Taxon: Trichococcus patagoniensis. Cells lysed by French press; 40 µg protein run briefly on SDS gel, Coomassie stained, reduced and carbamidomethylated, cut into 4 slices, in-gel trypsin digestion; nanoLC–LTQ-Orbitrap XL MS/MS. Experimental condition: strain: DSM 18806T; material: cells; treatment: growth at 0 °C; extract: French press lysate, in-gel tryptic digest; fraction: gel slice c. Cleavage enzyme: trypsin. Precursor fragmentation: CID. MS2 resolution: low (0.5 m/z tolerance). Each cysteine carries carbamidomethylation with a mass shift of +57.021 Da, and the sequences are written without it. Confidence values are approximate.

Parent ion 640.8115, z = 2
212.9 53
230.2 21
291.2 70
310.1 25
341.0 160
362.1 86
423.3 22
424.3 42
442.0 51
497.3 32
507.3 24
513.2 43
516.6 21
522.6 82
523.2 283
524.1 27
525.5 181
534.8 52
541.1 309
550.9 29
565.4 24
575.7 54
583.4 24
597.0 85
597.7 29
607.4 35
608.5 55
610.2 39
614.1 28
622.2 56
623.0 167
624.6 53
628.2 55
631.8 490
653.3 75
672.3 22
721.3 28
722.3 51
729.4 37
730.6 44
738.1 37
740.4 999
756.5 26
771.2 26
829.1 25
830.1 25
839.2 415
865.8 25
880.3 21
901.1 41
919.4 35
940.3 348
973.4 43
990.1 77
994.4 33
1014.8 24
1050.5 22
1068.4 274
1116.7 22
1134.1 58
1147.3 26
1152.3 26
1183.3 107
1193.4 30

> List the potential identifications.
PDQTVSQYAGSK (near certain, 99%)

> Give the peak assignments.
291.2 is y_3, 362.1 is y_4, 653.3 is y_6, 740.4 is y_7, 839.2 is y_8, 940.3 is y_9, 1068.4 is y_10, 1183.3 is y_11, 212.9 is b_2, 341.0 is b_3, 442.0 is b_4, 541.1 is b_5, 628.2 is b_6, 919.4 is b_8, 722.3 is y_7-H2O, 1050.5 is y_10-H2O, 523.2 is b_5-H2O, 610.2 is b_6-H2O, 738.1 is b_7-H2O, 973.4 is b_9-NH3, 513.2 is a_5, 525.5 is y_10-H2O²⁺ or y_5, 631.8 is precursor-H2O²⁺